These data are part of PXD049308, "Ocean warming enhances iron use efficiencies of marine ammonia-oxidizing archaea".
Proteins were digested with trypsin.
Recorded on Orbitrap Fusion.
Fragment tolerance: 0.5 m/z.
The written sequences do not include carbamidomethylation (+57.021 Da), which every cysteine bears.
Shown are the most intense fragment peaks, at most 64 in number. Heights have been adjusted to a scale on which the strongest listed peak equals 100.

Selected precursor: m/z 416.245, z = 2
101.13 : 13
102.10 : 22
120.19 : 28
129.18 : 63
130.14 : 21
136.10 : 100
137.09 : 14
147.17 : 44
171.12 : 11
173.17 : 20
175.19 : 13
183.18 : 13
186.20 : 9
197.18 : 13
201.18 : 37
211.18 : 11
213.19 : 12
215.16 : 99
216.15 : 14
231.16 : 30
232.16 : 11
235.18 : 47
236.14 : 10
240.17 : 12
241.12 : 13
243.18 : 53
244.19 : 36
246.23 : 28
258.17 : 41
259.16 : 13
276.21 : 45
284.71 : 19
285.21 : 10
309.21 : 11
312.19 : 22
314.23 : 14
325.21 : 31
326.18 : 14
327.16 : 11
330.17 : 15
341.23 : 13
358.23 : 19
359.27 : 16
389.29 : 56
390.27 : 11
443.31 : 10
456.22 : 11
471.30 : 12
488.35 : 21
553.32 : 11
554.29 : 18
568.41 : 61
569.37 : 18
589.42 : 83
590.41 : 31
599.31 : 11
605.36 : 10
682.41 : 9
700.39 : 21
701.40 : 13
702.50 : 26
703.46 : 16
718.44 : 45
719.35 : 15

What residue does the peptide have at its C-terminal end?
The residue is lysine (K).

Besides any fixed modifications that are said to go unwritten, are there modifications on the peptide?
Modifications to report: none.

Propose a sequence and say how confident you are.
LETVIEK (almost certain)

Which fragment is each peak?
a2 at 215.16, y5 at 589.42, y1-H2O at 129.18, y3 at 389.29, b2 at 243.18, y2 at 276.21, y6 at 718.44, y1 at 147.17, y5 13C at 590.41, y4 at 488.35, y6-H2O at 700.39, y6 13C at 719.35, y4-NH3 at 471.30, y3 13C at 390.27, b4 at 443.31

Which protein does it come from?
LTD domain-containing protein (Nmar_0616, A9A383), residues 952 to 958.